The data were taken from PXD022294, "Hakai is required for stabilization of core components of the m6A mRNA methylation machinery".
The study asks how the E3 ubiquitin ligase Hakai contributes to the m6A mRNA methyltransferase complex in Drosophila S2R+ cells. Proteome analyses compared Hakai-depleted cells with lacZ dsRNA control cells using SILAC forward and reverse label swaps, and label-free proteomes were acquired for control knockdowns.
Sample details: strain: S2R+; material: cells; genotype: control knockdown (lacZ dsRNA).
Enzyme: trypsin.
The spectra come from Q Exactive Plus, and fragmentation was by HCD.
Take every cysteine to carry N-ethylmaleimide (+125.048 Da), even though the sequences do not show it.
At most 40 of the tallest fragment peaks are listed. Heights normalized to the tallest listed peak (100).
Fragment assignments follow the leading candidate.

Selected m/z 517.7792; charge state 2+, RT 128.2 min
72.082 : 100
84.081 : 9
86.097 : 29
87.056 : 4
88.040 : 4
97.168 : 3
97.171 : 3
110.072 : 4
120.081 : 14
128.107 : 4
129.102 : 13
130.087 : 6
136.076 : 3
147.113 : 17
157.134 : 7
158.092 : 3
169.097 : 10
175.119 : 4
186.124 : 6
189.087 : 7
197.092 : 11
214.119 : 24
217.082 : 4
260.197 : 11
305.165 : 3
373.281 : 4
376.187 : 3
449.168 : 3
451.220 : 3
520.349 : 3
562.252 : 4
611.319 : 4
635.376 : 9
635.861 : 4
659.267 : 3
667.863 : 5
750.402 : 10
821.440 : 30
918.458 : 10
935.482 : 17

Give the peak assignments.
y1 +K 147.113, y2 +I 260.197, y3 +L 373.281, y4 +F 520.349, y5 +D 635.376, y6 +D 750.402, y7 +A 821.440, y8 +N 935.482, b2 +VN 214.119, y1-H2O 129.102, y1-NH3 130.087, y8-NH3 918.458, b2-NH3 197.092, a2 186.124, internal-DFL 376.187, internal-ADDF 449.168, immonium V 72.082, immonium K-NH3 84.081, immonium L/I 86.097, immonium N 87.056, immonium D 88.040, immonium F 120.081

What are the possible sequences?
{"VNADDFLIK": 0.99}

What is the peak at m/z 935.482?
That's y8 at m/z 935.482, in other words the last 8 residues (NADDFLIK), charge 1+.

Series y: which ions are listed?
y1, y2, y3, y4, y5, y6, y7 and y8.

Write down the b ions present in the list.
b2.

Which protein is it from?
non-specific serine/threonine protein kinase (sti, M9PI41), residues 108 to 116.